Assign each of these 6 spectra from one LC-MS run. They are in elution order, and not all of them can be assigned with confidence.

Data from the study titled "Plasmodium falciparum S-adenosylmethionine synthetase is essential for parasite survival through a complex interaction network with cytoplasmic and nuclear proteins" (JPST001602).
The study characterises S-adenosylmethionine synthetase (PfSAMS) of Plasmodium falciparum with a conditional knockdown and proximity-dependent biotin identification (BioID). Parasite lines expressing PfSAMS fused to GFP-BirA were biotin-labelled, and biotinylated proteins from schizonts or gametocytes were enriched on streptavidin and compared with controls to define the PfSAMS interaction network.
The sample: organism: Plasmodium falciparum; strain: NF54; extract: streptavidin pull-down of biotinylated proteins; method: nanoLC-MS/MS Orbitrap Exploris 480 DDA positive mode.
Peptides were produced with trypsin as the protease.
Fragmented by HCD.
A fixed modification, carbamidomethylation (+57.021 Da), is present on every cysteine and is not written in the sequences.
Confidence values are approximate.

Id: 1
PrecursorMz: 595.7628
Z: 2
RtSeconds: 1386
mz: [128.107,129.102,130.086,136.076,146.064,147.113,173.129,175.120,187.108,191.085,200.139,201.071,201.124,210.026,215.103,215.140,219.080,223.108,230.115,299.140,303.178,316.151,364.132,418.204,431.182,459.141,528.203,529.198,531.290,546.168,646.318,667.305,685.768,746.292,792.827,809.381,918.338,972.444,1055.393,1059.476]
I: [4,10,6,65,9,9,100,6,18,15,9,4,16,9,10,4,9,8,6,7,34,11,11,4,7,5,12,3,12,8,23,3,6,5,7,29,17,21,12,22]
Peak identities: {"136.076": "immonium Y", "175.120": "y1", "191.085": "a2", "201.071": "b2-H2O", "219.080": "b2", "303.178": "y2", "364.132": "b3-H2O", "418.204": "y3", "529.198": "int. SYYD", "531.290": "y4", "646.318": "y5", "809.381": "y6", "972.444": "y7", "1059.476": "y8"}
Best match: MSYYDIDQR
Conf.: high, 99%
Chemical formula: C51H75N13O18S

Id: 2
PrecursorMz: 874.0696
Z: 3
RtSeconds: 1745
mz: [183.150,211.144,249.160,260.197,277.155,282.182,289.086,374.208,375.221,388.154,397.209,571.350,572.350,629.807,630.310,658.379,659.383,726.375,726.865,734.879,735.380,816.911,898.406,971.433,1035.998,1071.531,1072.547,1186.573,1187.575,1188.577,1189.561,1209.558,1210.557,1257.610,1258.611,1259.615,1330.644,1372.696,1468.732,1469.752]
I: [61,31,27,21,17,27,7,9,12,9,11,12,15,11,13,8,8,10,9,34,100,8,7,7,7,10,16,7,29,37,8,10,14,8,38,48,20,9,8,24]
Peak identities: {"289.086": "b2", "388.154": "b3", "898.406": "y15-NH3++", "971.433": "y16++"}
Best match: [+42.0106]-MDVYKEENSDLLNHQEEEISR
Conf.: low, 60%

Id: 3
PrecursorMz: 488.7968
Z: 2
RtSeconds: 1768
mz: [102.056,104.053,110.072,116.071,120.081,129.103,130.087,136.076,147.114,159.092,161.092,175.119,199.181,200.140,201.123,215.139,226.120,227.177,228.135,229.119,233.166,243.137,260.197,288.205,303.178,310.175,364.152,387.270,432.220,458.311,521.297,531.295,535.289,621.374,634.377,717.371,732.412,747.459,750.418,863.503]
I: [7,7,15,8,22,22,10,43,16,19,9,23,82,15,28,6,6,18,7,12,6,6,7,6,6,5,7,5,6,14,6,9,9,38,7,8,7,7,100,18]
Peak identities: {"102.056": "immonium E", "136.076": "immonium Y", "175.119": "y1", "199.181": "a2", "215.139": "int. IE-CO", "227.177": "b2", "243.137": "int. IE", "288.205": "y2", "364.152": "int. EYA", "387.270": "y3", "458.311": "y4", "621.374": "y5", "732.412": "y6-H2O", "750.418": "y6", "863.503": "y7"}
Best match: LIEYAVLR
Conf.: high, 99%
Chemical formula: C46H77N11O12

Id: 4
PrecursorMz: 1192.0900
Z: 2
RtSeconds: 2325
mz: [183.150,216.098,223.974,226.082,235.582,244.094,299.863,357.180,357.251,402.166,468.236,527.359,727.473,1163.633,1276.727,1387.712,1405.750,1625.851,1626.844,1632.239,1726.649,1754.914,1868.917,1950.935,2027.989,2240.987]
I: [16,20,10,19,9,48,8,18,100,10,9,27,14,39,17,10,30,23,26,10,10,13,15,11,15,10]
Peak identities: {"216.098": "a2", "226.082": "b2-H2O", "244.094": "b2", "357.180": "b3", "357.251": "y3", "402.166": "int. GTNE", "527.359": "y5", "727.473": "y7", "1163.633": "y11", "1276.727": "y12", "1405.750": "y13", "1625.851": "y15", "1626.844": "y15 isotope", "1754.914": "y16", "1868.917": "y17"}
Best match: NEIGTNEGYEISSFDSIGIPIK
Conf.: high, 99%
Chemical formula: C105H163N25O38

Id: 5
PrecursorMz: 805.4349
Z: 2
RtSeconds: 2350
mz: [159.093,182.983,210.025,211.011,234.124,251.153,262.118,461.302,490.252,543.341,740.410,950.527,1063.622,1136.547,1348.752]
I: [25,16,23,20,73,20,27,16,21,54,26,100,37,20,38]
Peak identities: {"234.124": "a2", "251.153": "int. IH", "262.118": "b2", "490.252": "y4", "950.527": "y8", "1063.622": "y9", "1348.752": "b12"}
Best match: NFDGILPIHIDIDK
Conf.: fairly high, 90%
Chemical formula: C74H116N18O22

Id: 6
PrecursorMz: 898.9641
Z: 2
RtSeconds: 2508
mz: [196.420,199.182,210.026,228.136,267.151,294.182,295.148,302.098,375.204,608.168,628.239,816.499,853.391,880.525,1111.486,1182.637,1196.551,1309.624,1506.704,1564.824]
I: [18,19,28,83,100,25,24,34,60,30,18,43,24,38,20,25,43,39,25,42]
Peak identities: {"228.136": "b2", "375.204": "b3", "1196.551": "y10", "1309.624": "y11"}
Best match: LNFILETLNENFSDK
Conf.: fairly high, 90%
Chemical formula: C81H125N19O27